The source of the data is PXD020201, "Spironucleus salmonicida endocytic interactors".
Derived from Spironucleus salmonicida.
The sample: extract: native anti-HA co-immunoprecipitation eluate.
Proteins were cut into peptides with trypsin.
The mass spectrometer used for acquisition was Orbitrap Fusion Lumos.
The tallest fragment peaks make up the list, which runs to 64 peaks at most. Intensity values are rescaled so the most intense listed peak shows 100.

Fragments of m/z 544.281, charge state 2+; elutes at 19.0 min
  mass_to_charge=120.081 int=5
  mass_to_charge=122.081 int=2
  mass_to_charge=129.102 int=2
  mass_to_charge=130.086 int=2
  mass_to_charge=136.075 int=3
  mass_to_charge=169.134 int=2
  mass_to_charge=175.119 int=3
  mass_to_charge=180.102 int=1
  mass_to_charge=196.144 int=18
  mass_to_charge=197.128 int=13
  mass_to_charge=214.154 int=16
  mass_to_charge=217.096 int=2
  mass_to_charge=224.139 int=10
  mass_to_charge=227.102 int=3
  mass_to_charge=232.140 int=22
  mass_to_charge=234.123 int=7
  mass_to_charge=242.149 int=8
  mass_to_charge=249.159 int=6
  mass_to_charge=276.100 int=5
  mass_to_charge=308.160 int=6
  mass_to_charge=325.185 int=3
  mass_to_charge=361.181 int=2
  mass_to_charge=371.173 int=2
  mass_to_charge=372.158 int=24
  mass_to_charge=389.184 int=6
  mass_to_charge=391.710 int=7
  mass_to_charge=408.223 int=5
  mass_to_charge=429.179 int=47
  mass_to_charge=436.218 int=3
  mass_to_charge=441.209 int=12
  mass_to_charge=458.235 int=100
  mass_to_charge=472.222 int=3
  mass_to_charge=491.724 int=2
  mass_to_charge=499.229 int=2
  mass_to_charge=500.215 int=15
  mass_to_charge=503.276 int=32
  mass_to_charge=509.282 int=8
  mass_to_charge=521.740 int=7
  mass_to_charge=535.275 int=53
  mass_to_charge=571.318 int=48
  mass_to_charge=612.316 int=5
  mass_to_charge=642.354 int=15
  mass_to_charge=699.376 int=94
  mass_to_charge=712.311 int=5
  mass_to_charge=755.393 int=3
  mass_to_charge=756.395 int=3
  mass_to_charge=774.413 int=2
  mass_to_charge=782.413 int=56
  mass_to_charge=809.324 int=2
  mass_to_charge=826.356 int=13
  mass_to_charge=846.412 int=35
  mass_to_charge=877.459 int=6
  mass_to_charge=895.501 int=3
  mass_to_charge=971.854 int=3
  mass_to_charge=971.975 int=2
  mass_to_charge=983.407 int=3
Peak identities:
175.119	y1
232.140	y2
361.181	y3
458.235	y4
571.318	y5
642.354	y6
699.376	y7
846.412	y8
242.149	b2
389.184	b3
441.209	y4-NH3
782.413	y8-CH4SO
895.501	y9-CH4SO
224.139	b2-H2O
325.185	b3-CH4SO
371.173	b3-H2O
372.158	b3-NH3
429.179	b4-NH3
499.229	b5-H2O
500.215	b5-NH3
612.316	b6-H2O
214.154	a2
535.275	parent-H2O^2
227.102	internal PE
276.100	internal M[Oxidation]GA
Suggested sequence: QLM[Oxidation]GALPEGR (confidence 0.99)
Mods: oxidation on M3; Bonds covered: 8 of 9; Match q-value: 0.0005; Protein: Uncharacterized protein (SS50377_11905, V6LUQ4); Order not shown by the fragments: Q1-L2